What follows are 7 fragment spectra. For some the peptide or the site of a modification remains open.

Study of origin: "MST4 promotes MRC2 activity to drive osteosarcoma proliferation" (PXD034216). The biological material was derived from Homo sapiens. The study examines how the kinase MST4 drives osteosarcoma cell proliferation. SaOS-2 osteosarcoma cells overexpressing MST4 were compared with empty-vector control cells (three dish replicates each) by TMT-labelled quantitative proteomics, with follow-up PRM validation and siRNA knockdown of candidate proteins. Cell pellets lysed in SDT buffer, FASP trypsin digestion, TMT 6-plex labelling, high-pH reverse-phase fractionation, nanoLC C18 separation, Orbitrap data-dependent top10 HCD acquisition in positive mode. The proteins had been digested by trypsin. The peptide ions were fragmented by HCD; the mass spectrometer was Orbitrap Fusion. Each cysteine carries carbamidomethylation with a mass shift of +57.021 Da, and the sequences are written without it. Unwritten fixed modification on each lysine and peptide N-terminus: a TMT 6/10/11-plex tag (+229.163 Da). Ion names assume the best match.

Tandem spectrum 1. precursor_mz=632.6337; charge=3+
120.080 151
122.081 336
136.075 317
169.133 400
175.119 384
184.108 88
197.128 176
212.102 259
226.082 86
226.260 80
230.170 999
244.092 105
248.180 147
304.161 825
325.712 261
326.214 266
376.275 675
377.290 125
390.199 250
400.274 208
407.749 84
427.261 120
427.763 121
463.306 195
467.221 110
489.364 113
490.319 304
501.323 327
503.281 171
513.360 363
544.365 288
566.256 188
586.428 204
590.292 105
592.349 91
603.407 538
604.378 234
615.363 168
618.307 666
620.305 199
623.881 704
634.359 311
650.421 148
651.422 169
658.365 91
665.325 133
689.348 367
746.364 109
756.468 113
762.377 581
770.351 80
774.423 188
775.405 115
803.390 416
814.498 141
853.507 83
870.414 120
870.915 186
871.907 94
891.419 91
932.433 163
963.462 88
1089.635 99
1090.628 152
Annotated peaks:
m/z 120.08: imm. F
m/z 175.12: y1
m/z 230.17: cleaved tag
m/z 304.16: y2
m/z 390.20: b1
m/z 503.28: b2
m/z 566.26: y4
m/z 618.31: b3
m/z 665.33: y5
m/z 689.35: b4
m/z 762.38: y6
m/z 803.39: b5
m/z 891.42: y7
m/z 932.43: b6
Peptide candidates:
1. CLDANEAEPVFDER at M+2 99%
PTMs: only the fixed ones
Organism: Homo sapiens
Neutral mass: 1894.879 Da (M+2 peak)

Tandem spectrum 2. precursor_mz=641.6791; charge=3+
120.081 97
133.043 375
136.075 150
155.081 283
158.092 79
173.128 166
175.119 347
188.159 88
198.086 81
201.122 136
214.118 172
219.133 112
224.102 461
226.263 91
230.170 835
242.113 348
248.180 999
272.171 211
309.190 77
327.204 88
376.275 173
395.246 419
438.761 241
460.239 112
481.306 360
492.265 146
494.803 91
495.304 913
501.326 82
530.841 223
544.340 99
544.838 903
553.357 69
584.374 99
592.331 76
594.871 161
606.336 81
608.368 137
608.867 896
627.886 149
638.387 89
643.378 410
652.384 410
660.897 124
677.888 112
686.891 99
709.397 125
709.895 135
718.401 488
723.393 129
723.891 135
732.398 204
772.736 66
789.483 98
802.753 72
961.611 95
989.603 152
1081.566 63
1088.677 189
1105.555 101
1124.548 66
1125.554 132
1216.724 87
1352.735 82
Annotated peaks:
m/z 133.04: imm. C(cam)
m/z 201.12: y2-18
m/z 219.13: y2
m/z 224.10: internal PGS-18
m/z 230.17: cleaved tag
m/z 242.11: internal PGS
m/z 395.25: b3^2
m/z 438.76: b4^2
m/z 460.24: y5
m/z 495.30: b5^2
m/z 544.84: b6^2
m/z 608.87: b7^2
m/z 643.38: b8-18^2
m/z 652.38: b8^2
m/z 723.39: b9-18^2
m/z 723.89: b9-17^2
m/z 732.40: b9^2
m/z 789.48: b3
m/z 961.61: a5
m/z 989.60: b5
m/z 1088.68: b6
m/z 1216.72: b7
Peptide candidates:
1. SKDSLVQSCPGSLS 99%
PTMs: only the fixed ones
Precursor error: -1.6 ppm
Organism: Homo sapiens
Neutral mass: 1922.015 Da

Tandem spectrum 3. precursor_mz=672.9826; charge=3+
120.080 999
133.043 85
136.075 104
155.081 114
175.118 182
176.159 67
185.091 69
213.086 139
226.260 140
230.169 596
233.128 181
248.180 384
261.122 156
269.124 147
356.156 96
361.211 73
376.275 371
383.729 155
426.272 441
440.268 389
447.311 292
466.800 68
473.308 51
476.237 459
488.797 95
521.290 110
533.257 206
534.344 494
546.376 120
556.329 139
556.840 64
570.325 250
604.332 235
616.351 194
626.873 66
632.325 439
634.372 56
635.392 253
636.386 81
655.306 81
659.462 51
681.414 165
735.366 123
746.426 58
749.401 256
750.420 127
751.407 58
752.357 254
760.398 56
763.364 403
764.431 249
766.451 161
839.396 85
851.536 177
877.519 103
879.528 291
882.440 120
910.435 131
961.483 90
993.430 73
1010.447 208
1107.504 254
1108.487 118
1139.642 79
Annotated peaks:
m/z 120.08: imm. F
m/z 136.08: imm. Y
m/z 175.12: y1
m/z 230.17: cleaved tag
m/z 269.12: internal PGN
m/z 356.16: internal PGNS
m/z 361.21: b1
m/z 476.24: b2
m/z 533.26: b3
m/z 604.33: a4
m/z 632.33: b4
m/z 655.31: y5
m/z 752.36: y6
m/z 763.36: b5
m/z 839.40: y7
m/z 882.44: a6
m/z 910.44: b6
m/z 993.43: y9-17
m/z 1010.45: y9
m/z 1107.50: y10
Peptide candidates:
1. MN(deam)GVMFPGNSPSYTER 99%
PTMs: deamidation on N2
Precursor error: -1.2 ppm
Organism: Homo sapiens
Neutral mass: 2015.926 Da

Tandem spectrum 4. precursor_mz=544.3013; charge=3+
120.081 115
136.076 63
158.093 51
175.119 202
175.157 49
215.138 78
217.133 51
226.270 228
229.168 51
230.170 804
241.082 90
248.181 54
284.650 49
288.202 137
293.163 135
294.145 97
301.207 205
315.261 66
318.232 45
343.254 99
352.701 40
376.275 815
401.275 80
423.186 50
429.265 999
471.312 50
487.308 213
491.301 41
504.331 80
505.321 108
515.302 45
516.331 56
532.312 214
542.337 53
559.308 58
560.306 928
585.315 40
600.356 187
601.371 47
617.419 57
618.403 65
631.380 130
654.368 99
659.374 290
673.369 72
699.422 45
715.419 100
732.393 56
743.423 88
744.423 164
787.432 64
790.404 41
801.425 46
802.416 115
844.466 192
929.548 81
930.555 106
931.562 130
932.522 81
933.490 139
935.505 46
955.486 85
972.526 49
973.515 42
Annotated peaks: -
Peptide candidates: none found
Neutral mass: 1629.882 Da

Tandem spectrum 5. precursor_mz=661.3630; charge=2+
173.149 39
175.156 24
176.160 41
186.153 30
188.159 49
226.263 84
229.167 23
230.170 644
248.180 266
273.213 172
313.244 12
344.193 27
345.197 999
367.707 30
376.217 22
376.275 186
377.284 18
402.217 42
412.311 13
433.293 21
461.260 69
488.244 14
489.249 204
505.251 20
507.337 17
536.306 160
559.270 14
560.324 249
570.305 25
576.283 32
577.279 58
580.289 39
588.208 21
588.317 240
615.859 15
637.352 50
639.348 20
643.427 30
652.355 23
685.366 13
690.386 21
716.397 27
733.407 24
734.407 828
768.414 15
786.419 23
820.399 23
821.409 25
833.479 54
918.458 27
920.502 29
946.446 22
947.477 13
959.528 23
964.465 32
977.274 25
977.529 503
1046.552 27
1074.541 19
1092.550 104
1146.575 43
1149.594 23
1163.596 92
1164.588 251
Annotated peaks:
m/z 230.17: cleaved tag
m/z 345.20: b1
m/z 367.71: y4^2
m/z 376.28: y1
m/z 402.22: b2
m/z 461.26: a3
m/z 489.25: b3
m/z 536.31: y2
m/z 560.32: a4
m/z 570.31: b4-18
m/z 588.32: b4
m/z 637.35: y3
m/z 652.36: precursor-18^2
m/z 685.37: b5
m/z 716.40: y4-18
m/z 734.41: y4
m/z 768.41: b6-18
m/z 786.42: b6
m/z 833.48: y5
m/z 918.46: a7
m/z 920.50: y6
m/z 946.45: b7
m/z 977.53: y7
Peptide candidates:
1. N(deam)GSVPTCK 99%
PTMs: deamidation on N1
Precursor error: +0.1 ppm
Organism: Homo sapiens
Neutral mass: 1320.711 Da

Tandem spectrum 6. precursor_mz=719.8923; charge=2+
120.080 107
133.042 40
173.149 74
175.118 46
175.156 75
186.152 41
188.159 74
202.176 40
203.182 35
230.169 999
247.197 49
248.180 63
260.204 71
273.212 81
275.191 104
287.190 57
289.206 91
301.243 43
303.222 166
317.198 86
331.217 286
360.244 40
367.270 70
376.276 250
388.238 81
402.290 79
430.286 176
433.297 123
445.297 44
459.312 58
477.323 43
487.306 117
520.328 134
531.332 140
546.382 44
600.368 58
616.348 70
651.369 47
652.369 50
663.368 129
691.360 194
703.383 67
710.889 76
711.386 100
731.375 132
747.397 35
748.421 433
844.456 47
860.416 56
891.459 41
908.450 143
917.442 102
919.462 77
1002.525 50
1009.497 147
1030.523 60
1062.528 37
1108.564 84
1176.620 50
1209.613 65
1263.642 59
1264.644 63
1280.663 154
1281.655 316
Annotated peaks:
m/z 133.04: imm. C(cam)
m/z 230.17: cleaved tag
m/z 303.22: a1
m/z 331.22: b1
m/z 376.28: y1
m/z 402.29: a2
m/z 430.29: b2
m/z 433.30: y2
m/z 520.33: y3
m/z 531.33: b3
m/z 651.37: y4
m/z 663.37: a4
m/z 691.36: b4
m/z 710.89: precursor-18^2
m/z 711.39: precursor-17^2
m/z 748.42: y5
m/z 891.46: a6
m/z 908.45: y6
m/z 919.46: b6
m/z 1009.50: y7
m/z 1108.56: y8
Peptide candidates:
1. TVTCPMSGK 99%
PTMs: only the fixed ones
Precursor error: -1.7 ppm
Organism: Homo sapiens
Neutral mass: 1437.770 Da

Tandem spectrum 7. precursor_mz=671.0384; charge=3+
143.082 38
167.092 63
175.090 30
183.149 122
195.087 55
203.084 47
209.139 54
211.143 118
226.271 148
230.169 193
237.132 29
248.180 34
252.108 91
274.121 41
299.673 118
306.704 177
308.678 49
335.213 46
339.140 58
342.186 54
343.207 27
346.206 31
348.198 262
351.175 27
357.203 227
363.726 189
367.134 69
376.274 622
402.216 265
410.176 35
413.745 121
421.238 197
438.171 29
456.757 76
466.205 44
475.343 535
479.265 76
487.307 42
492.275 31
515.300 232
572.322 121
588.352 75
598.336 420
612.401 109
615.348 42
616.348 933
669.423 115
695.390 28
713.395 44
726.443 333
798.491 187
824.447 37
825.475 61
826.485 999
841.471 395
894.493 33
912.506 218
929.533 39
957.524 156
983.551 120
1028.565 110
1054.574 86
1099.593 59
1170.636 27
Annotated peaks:
m/z 143.08: internal AA
m/z 167.09: internal GH-28
m/z 175.09: internal MA-28
m/z 183.15: internal PL-28
m/z 195.09: internal GH
m/z 203.08: internal MA
m/z 209.14: internal HV-28
m/z 211.14: internal PL
m/z 230.17: cleaved tag
m/z 237.13: internal HV
m/z 252.11: internal GGH
m/z 274.12: internal MAA
m/z 306.70: y3^2
m/z 335.21: y4^2
m/z 342.19: internal PLM
m/z 351.18: internal GGHV
m/z 363.73: y5^2
m/z 367.13: internal N(deam)GGH
m/z 376.27: y1
m/z 402.22: b2
m/z 421.24: y6^2
m/z 456.76: y7^2
m/z 475.34: y2
m/z 487.31: a3
m/z 492.28: y8^2
m/z 515.30: b3
m/z 588.35: a4
m/z 598.34: b4-18
m/z 612.40: y3
m/z 616.35: b4
m/z 669.42: y4
m/z 695.39: b5-18
m/z 713.40: b5
m/z 726.44: y5
m/z 798.49: a6
m/z 824.45: y6-17
m/z 826.49: b6
m/z 841.47: y6
m/z 912.51: y7
m/z 929.53: a7
m/z 957.52: b7
m/z 983.55: y8
m/z 1028.57: b8
m/z 1054.57: y9
m/z 1099.59: b9
m/z 1170.64: b10
Peptide candidates:
1. GDITPLMAAAN(deam)GGHVK 99%
PTMs: deamidation on N11
Precursor error: -2.0 ppm
Organism: Homo sapiens
Neutral mass: 2010.093 Da